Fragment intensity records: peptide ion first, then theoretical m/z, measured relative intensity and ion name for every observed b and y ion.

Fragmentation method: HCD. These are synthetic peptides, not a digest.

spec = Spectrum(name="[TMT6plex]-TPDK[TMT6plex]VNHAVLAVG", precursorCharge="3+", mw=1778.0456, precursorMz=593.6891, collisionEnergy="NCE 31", msms={175.108: (28, "y_2"), 359.229: (6, "y_4"), 450.781: (6, "b_4++"), 500.316: (11, "b_5++"), 543.298: (11, "b_3"), 557.337: (100, "b_6++"), 625.867: (56, "b_7++"), 661.385: (67, "b_8++"), 710.919: (50, "b_9++"), 767.461: (28, "b_10++"), 802.980: (33, "b_11++")})

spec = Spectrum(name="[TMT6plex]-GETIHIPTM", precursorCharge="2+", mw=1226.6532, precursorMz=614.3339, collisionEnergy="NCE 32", msms={150.058: (1, "y_1"), 251.106: (15, "y_2"), 348.159: (56, "y_3"), 384.216: (68, "b_5++"), 416.234: (2, "b_2"), 440.758: (9, "b_6++"), 461.243: (5, "y_4"), 489.285: (3, "b_7++"), 517.282: (9, "b_3"), 539.808: (2, "b_8++"), 630.366: (66, "b_4"), 767.425: (100, "b_5"), 880.509: (49, "b_6")})

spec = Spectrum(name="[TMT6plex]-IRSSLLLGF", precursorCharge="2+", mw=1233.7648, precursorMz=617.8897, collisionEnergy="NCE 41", msms={166.086: (60, "y_1"), 223.108: (52, "y_2"), 336.192: (4, "y_3"), 337.213: (46, "b_4++"), 343.254: (9, "b_1"), 393.755: (58, "b_5++"), 450.297: (88, "b_6++"), 499.355: (6, "b_2"), 506.839: (32, "b_7++"), 535.350: (14, "b_8++"), 673.419: (19, "b_4"), 786.503: (95, "b_5"), 892.525: (5, "y_8"), 899.588: (100, "b_6"), 1012.672: (12, "b_7"), 1069.693: (9, "b_8")})

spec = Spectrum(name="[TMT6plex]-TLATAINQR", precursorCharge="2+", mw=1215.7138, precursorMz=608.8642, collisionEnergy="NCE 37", msms={175.119: (43, "y_1"), 303.178: (9, "y_2"), 331.218: (37, "b_1"), 417.220: (8, "y_3"), 444.302: (28, "b_2"), 515.339: (30, "b_3"), 530.305: (9, "y_4"), 601.342: (14, "y_5"), 616.387: (64, "b_4"), 687.424: (100, "b_5"), 702.389: (23, "y_6"), 773.426: (39, "y_7"), 800.508: (31, "b_6"), 886.510: (49, "y_8"), 914.551: (19, "b_7")})

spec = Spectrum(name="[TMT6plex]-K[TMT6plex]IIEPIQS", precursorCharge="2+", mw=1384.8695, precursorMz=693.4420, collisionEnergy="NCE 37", msms={106.050: (3, "y_1"), 234.108: (14, "y_2"), 444.245: (7, "y_4"), 471.823: (81, "b_4++"), 520.349: (100, "b_5++"), 576.891: (34, "b_6++"), 587.428: (29, "b_1"), 640.921: (9, "b_7++"), 700.512: (25, "b_2"), 813.596: (22, "b_3"), 942.639: (52, "b_4"), 1039.692: (10, "b_5"), 1152.776: (12, "b_6")})